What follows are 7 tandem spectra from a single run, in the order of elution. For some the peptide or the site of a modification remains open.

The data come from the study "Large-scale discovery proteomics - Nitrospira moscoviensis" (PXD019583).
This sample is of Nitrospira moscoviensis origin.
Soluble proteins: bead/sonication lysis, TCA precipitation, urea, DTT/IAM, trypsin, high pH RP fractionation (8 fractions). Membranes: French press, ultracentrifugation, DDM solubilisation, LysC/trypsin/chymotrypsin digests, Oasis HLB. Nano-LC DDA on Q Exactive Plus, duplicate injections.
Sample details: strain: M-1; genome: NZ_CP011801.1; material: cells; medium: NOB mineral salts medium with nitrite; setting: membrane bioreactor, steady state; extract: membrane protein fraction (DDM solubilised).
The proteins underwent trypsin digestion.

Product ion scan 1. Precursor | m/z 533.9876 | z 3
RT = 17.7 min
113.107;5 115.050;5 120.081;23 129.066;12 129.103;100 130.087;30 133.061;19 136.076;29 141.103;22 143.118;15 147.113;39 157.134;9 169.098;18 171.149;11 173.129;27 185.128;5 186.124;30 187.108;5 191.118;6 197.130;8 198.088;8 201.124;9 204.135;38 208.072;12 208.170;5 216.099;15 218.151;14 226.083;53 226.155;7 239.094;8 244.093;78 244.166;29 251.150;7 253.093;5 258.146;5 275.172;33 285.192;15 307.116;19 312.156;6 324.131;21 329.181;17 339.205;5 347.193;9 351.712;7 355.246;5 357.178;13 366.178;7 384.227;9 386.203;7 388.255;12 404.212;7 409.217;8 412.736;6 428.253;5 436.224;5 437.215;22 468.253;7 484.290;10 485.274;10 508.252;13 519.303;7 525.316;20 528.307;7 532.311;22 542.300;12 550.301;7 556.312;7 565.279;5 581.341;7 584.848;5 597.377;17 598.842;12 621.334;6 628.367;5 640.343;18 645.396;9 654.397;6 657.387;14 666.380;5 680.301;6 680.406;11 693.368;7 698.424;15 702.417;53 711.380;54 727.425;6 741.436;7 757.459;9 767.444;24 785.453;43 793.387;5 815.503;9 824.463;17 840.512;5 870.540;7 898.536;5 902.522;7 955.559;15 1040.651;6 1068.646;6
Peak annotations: 129.103: y1-H2O+ | 130.087: y1-NH3+ | 147.113: y1+ | 171.149: a2+ | 201.124: y2-NH3+ | 218.151: y2+ | 258.146: y4-NH3++ | 329.181: y3-H2O+ | 347.193: y3+ | 351.712: y6++ | 355.246: b3+ | 384.227: b7-H2O++ | 386.203: internal K(cam)EA | 428.253: internal LK(cam)E | 484.290: b4+ | 485.274: internal GLK(cam)E | 528.307: precursor-NH3+++ | 532.311: y4+ | 597.377: b5+ | 628.367: y5-NH3+ | 645.396: y5+ | 680.406: b6-H2O+ | 698.424: b6+ | 702.417: y6+ | 727.425: b13++ | 757.459: a7+ | 767.444: b7-H2O+ | 785.453: b7+ | 815.503: y7+ | 870.540: a8+ | 898.536: b8+ | 955.559: b9+ | 1040.651: a10+ | 1068.646: b10+
Best hit: VVRELTSLGLK(cam)EAK
P(correct): 0.65
Other possibilities: VVRELTSLGLKE(cam)AK (0.10); anything else (0.25)
Observed mass: 1598.941 Da

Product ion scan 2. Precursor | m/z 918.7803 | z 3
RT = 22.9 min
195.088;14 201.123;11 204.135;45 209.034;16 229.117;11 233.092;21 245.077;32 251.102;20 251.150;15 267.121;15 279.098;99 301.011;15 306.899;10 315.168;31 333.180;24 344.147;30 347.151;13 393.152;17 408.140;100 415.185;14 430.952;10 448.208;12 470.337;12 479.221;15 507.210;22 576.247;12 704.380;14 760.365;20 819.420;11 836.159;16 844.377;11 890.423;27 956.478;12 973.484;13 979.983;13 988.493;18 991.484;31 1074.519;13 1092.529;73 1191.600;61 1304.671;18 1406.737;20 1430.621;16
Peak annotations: 195.088: internal HG | 201.123: internal SI | 204.135: y2+ | 229.117: internal EV | 245.077: internal DE | 251.102: a2+ | 251.150: internal IH | 279.098: b2+ | 315.168: y3-H2O+ | 333.180: y3+ | 344.147: internal DEV | 408.140: b3+ | 415.185: internal DEVA | 448.208: y4+ | 507.210: b4+ | 973.484: y9-H2O+ | 991.484: y9+ | 1074.519: y10-H2O+ | 1092.529: y10+ | 1191.600: y11+ | 1304.671: y12+ | 1430.621: b13-H2O+
Best hit: YDEVASIHGM(ox)DITIVTTARTNDEGK at M+2
P(correct): 0.90
Chemical formula: C115H186N32O44S
Monoisotopic mass: 2751.3021 Da
Backbone bonds with an ion: 10 of 24
Observed mass: 2753.319 Da (M+2 peak)

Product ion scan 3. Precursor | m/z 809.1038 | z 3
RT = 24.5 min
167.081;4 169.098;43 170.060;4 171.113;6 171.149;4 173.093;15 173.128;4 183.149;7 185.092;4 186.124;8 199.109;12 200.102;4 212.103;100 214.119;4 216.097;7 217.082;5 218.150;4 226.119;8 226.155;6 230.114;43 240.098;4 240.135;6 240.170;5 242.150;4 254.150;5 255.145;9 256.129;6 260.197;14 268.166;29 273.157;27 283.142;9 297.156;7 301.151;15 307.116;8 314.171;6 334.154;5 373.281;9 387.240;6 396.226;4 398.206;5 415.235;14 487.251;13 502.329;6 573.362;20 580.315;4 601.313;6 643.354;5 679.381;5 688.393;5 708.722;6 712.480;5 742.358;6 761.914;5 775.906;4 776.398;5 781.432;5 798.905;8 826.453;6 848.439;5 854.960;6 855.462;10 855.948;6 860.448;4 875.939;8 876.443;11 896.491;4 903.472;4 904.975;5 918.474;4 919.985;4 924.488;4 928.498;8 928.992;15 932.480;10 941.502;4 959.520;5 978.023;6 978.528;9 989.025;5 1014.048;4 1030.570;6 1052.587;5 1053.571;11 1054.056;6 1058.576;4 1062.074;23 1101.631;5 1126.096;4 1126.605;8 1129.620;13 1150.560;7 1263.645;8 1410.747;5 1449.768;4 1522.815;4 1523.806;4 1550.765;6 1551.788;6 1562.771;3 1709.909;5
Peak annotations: 173.093: b2+ | 212.103: b3-H2O+ | 226.119: internal GAP | 230.114: b3+ | 240.135: internal APA | 260.197: y2+ | 268.166: internal PAV | 273.157: a4+ | 283.142: b4-H2O+ | 297.156: internal GAPA | 301.151: b4+ | 314.171: internal AEL | 373.281: y3+ | 398.206: b5+ | 415.235: internal PAVF | 502.329: y4+ | 573.362: y5+ | 601.313: internal PAVFW | 688.393: y6+ | 761.914: y13++ | 854.960: y14++ | 855.462: y14++ isotope | 896.491: y8+ | 919.985: y15-NH3++ | 928.498: y15++ | 928.992: y15++ isotope | 978.023: y16++ | 978.528: y16++ isotope | 1052.587: y9+ | 1053.571: y18-NH3++ | 1062.074: y18++ | 1126.096: y20++ | 1126.605: y20++ isotope
Best hit: ATGAPAVFWLNKDRAHDAELIK at M+2
P(correct): 0.95
Chemical formula: C110H171N31O31
Monoisotopic mass: 2422.2757 Da
Backbone bonds with an ion: 15 of 21
Observed mass: 2424.290 Da (M+2 peak)

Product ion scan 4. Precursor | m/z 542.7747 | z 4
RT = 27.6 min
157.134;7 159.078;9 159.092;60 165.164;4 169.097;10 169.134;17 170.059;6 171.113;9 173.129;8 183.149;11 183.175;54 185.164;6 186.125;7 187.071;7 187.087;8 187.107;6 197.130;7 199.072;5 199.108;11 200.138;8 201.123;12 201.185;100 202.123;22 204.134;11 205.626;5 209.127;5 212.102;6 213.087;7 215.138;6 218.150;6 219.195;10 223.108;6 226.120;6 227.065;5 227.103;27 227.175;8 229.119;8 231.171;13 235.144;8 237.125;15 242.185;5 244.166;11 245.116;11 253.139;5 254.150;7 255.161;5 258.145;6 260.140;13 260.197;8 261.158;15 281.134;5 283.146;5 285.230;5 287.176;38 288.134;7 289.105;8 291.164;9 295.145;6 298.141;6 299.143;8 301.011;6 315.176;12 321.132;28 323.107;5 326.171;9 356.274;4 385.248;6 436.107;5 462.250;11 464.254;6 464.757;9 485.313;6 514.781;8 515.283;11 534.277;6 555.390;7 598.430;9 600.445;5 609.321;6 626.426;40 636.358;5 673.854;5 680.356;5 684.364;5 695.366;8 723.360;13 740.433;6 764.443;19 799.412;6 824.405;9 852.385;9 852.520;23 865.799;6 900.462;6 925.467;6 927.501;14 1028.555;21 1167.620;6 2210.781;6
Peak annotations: 159.078: b2+ | 159.092: immonium W | 186.125: y2-H2O+ | 187.107: y2-NH3+ | 204.134: y2+ | 261.158: y3+ | 315.176: b3+ | 462.250: b4+ | 464.254: y8++ | 464.757: y8++ isotope | 514.781: y9++ | 515.283: y9++ isotope | 609.321: b5+ | 695.366: a7+ | 723.360: b7+ | 764.443: y7+ | 824.405: a8+ | 852.385: b8+ | 927.501: y8+ | 1028.555: y9+
Best hit: ASRFFGGETWTYYRIAGGK at M+1
P(correct): 0.99
Chemical formula: C101H143N27O27
Monoisotopic mass: 2166.0647 Da
Backbone bonds with an ion: 11 of 18
Observed mass: 2167.070 Da (M+1 peak)

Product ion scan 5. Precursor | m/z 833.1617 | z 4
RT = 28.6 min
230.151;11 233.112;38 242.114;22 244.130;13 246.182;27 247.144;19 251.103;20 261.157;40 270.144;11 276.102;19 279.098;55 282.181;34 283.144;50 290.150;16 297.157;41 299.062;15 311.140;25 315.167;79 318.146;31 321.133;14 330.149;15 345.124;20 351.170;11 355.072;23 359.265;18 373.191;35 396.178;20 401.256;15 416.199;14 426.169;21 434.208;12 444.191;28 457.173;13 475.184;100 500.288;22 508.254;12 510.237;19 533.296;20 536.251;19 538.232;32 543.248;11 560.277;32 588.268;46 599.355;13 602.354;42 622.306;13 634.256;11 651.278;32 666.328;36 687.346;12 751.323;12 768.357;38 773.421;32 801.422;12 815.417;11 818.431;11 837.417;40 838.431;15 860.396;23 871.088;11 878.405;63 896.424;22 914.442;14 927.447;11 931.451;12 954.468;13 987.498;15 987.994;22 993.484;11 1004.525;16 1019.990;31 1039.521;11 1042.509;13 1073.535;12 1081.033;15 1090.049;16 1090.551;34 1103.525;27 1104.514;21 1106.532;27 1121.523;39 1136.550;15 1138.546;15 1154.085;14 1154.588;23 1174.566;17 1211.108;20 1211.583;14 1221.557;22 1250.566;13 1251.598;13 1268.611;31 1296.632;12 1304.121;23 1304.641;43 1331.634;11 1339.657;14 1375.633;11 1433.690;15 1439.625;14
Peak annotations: 244.130: y2-NH3+ | 261.157: y2+ | 297.157: b3-H2O+ | 315.167: b3+ | 543.248: y5-H2O+ | 954.468: y16++ | 1039.521: y18++ | 1081.033: y19-H2O++ | 1090.049: y19++ | 1090.551: y19++ isotope | 1154.085: y20++ | 1154.588: y20++ isotope | 1211.108: y21++ | 1250.566: b12+ | 1268.611: y22++ | 1304.121: y23++ | 1339.657: y24++ | 1433.690: y26++
Best hit: SQVFSTAADNQTAVTIRVFQGEREMANDNK at M+2
P(correct): 0.90
Chemical formula: C139H223N43O50S
Monoisotopic mass: 3326.5950 Da
Backbone bonds with an ion: 11 of 29
Observed mass: 3328.618 Da (M+2 peak)

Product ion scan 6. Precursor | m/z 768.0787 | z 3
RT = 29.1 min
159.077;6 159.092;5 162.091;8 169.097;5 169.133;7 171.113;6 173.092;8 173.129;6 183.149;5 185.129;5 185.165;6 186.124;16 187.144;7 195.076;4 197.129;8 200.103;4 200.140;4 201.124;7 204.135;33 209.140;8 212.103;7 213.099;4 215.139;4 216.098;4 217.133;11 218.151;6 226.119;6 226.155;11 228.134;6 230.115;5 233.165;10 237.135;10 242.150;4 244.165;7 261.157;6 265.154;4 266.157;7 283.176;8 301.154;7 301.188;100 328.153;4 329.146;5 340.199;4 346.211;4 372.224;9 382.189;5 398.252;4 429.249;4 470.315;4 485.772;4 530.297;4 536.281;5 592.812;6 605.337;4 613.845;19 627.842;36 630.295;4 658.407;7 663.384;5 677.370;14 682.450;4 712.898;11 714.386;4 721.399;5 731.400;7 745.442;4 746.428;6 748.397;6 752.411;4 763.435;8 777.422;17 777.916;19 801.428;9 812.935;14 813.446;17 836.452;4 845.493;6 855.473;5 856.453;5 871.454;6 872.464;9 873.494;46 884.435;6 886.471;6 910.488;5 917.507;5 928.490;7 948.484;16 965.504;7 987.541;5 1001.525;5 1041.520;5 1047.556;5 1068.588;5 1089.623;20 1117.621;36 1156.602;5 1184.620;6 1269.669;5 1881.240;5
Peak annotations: 159.077: internal TG | 169.097: internal AP | 171.113: internal VA | 173.129: internal LS-CO | 186.124: y2-H2O+ | 201.124: internal LS | 204.135: y2+ | 209.140: internal HV-CO | 212.103: internal TGA-H2O | 216.098: internal SQ | 226.119: internal QP | 230.115: internal TGA | 237.135: internal HV | 242.150: b2+ | 283.176: y3-H2O+ | 301.188: y3+ | 372.224: y4+ | 382.189: internal PFH | 398.252: b3+ | 429.249: y5+ | 485.772: b8++ | 530.297: y6+ | 592.812: y12++ | 627.842: b10++ | 658.407: b5+ | 677.370: y7+ | 712.898: b12++ | 745.442: b6+ | 748.397: y8+ | 777.422: b13++ | 777.916: b13++ isotope | 812.935: b14++ | 855.473: b7-H2O+ | 873.494: b7+ | 886.471: b15++ | 928.490: b16-NH3++ | 948.484: y10+ | 965.504: b17++ | 1047.556: y11+ | 1089.623: a9+ | 1117.621: b9+ | 1184.620: y12+
Best hit: IQRFLSQPFHVAEAFTGAPGK at M+1
P(correct): 0.99
Chemical formula: C107H161N29O28
Monoisotopic mass: 2300.2066 Da
Backbone bonds with an ion: 17 of 20
Observed mass: 2301.214 Da (M+1 peak)

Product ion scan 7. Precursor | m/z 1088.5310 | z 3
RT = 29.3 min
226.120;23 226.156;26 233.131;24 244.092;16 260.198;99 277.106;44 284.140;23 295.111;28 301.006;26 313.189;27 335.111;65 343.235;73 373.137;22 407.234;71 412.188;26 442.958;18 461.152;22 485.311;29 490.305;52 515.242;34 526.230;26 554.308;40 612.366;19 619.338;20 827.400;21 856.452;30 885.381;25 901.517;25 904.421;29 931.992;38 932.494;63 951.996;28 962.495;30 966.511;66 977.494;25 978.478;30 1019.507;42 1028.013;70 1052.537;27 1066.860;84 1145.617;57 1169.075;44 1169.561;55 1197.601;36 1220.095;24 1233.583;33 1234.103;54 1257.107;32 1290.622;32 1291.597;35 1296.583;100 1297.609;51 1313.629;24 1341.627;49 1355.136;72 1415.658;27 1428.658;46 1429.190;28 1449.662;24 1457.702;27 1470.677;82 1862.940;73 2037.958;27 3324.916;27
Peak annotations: 260.198: y2+ | 343.235: y3-CH4SO+ | 373.137: b4+ | 407.234: y3+ | 490.305: y4-CH4SO+ | 526.230: internal PGQEN | 554.308: y4+ | 827.400: b9+ | 977.494: b19++ | 1019.507: b20-NH3++ | 1028.013: b20++ | 1066.860: precursor-CH4SO+++ | 1169.075: b23++ | 1233.583: b24++ | 1290.622: b25++ | 1291.597: y11-H2O+ | 1296.583: b13+ | 1355.136: b26++ | 1428.658: b27++ | 2037.958: b20-NH3+
Best hit: AEDGGIGARGPWEPVRTGFTPGQENEFM(ox)IK at M+1
P(correct): 0.90
Chemical formula: C143H216N40O46S
Monoisotopic mass: 3261.5513 Da
Backbone bonds with an ion: 11 of 29
Observed mass: 3262.571 Da (M+1 peak)